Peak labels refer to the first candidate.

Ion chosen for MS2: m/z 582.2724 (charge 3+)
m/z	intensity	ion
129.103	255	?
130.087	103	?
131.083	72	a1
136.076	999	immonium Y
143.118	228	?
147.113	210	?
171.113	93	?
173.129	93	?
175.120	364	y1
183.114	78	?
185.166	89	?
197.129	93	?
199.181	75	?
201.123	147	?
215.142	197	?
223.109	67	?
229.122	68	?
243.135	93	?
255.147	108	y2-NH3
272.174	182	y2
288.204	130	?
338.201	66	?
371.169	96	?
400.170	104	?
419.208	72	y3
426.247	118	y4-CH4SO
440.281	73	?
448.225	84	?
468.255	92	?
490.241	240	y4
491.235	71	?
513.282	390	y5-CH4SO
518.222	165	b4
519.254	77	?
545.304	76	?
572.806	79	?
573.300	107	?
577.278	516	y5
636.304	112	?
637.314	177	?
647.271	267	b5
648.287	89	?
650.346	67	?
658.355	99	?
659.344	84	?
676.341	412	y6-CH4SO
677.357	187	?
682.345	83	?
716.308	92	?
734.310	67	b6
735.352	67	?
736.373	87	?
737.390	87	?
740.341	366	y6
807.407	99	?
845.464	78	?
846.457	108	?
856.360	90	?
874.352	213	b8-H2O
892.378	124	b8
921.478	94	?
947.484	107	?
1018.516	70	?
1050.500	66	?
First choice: (+57.02)-TPDFESTGLYSAM(+15.99)PR 70%

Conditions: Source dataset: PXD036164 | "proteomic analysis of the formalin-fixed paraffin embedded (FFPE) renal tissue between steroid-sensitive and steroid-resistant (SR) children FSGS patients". Sample species: Homo sapiens. Conditions of this sample: material: kidney biopsy, formalin-fixed paraffin-embedded; clinical group: focal segmental glomerulosclerosis (children). The enzyme used for digestion was trypsin. MS2 spectra: HCD, acquired on Q Exactive HF.